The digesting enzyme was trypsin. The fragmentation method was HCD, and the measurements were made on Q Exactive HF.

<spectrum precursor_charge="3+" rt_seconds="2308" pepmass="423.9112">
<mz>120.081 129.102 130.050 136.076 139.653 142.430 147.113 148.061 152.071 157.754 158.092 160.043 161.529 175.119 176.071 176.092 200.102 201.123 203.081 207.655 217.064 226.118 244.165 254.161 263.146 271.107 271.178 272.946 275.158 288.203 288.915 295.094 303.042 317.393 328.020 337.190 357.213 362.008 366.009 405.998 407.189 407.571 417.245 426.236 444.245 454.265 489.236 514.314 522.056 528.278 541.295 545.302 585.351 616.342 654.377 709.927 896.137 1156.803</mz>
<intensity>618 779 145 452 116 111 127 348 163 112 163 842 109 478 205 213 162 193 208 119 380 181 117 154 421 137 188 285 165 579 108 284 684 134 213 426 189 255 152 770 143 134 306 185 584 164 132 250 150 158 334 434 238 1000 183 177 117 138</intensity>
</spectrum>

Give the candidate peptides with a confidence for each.
DKLSPLAQELR
Estimated confidence: 0.99
Other contenders: -

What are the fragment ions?
616.342 y(5), 444.245 b(4), 288.203 y(2), 175.119 y(1), 545.302 y(4), 541.295 b(5), 417.245 y(3), 357.213 b(3), 271.178 y(2)-NH3, 426.236 b(4)-H2O, 654.377 b(6), 226.118 b(2)-H2O, 158.092 y(1)-NH3, 528.278 y(4)-NH3

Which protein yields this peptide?
Apolipoprotein A-I (APOA1, P15497, Bos taurus), residues 162 to 172.